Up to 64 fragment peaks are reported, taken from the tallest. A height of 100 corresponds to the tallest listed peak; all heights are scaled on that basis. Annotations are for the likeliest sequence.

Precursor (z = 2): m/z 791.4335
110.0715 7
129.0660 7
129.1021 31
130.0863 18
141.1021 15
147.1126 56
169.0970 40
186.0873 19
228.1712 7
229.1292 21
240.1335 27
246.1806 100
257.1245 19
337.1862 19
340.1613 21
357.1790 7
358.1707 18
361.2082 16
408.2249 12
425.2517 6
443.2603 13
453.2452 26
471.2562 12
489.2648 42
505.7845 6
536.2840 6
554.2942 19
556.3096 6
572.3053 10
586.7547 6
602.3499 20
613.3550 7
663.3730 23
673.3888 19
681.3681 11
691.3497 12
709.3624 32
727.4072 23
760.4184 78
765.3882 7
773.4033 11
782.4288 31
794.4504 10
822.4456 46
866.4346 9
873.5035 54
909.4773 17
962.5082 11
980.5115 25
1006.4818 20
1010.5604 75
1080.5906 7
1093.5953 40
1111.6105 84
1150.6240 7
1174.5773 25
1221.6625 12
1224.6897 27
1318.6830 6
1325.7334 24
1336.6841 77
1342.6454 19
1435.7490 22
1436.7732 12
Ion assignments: y1 147.11; y2 246.18; y3 361.21; y5 489.26; y6 602.35; y7 673.39; y8 760.42; y9 873.50; y10 1010.56; y10^2 505.78; y11 1111.61; y11^2 556.31; y12 1224.69; y13 1325.73; y13^2 663.37; y15^2 727.41; b2 129.07; b3 186.09; b4 257.12; b5 358.17; b6 471.26; b7 572.31; b8 709.36; b9 822.45; b10 909.48; b11 980.51; b12 1093.60; b13 1150.62; b14 1221.66; b15 1336.68; b16 1435.75; y1-H2O 129.10; y1-NH3 130.09; y2-H2O 228.17; y15-NH3 1436.77; b5-H2O 340.16; b6-H2O 453.25; b7-H2O 554.29; b8-H2O 691.35; b11-H2O 962.51; b15-H2O 1318.68; a4 229.13; a6 443.26; a8 681.37; a9 794.45; prec-H2O^2 782.43; internal IGAD 357.18; imm(H) 110.07
Assignment: GAGATLTHISAIGADVK [0.99]
Modifications: none
Elemental formula: C68H116N20O23
Precursor error: +0.1 ppm
Intensity explained: 84%
Protein match: NADH-ubiquinone oxidoreductase subunit (RL0329, Q1MMI3)
Observed mass: 1580.852 Da
Stretches of unproven order: G1-A2

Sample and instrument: The protease used was trypsin. Fragmentation was carried out by HCD, with Orbitrap Exploris 480 as the instrument.